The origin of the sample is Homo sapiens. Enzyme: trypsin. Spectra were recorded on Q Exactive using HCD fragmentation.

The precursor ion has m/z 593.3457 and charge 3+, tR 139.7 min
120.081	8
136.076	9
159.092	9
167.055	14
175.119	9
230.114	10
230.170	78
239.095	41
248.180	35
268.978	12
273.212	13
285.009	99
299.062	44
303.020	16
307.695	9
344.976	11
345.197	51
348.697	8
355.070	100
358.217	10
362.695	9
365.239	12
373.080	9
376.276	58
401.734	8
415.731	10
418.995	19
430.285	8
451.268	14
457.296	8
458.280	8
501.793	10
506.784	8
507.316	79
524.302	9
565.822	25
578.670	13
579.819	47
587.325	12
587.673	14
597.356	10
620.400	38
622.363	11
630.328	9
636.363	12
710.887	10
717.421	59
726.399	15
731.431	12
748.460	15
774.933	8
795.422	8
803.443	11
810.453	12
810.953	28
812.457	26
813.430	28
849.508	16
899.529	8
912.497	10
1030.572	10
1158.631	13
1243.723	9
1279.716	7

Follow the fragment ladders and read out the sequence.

A neutral mass of 1777.015 Da follows from the precursor at m/z 593.3457 with charge 3+.

Beginning at water plus a proton (19.018), read the y ions from the C-terminus:
y1 376.276: +357.258 = K(+229.16)
y2 507.316: +131.040 = M
y3 620.400: +113.084 = L/I
y4 748.460: +128.060 = Q
y5 849.508: +101.048 = T
Remaining mass between the last y ion and MH+: 928.51 = residues not identified by this step

b ions read from the N-terminal end; the starting point is a proton (1.007):
b1 345.197: +344.190 = D with the terminal +229.16
b2 458.280: +113.083 = L/I
b? 1030.572: +572.292 = residues not identified by this step
b? 1158.631: +128.059 = Q
From the final b ion to the full peptide (MH+, water subtracted): 601.38 = residues not identified by this step

Across the two ladders, b 458.280 to the complement of y 849.508: 471.24 = residues not identified by this step

From these steps alone: [+229.1629]-DL[471.24 Da]TQLMK[+229.1629]. Mass does not tell L from I, so L stands for either.

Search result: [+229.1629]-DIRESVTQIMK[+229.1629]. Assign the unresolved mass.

- RESV: calculated 471.244, observed 471.24
Peptide mass: 1777.017 Da (calculated).

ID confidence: confident
Ion assignments: 230.114 [int TQ] | 230.170 [tag ion] | 307.695 [b3++] | 345.197 [b1] | 376.276 [y1] | 415.731 [b5++] | 430.285 [a2] | 458.280 [b2] | 506.784 [b7-H2O++] | 507.316 [y2] | 579.819 [b8++] | 587.673 [prec-NH3+++] | 597.356 [b3-NH3] | 620.400 [y3] | 636.363 [b9++] | 717.421 [y10++] | 726.399 [b4-NH3] | 731.431 [y4-NH3] | 748.460 [y4] | 813.430 [b5-NH3] | 849.508 [y5] | 912.497 [b6-NH3] | 1030.572 [b7] | 1158.631 [b8]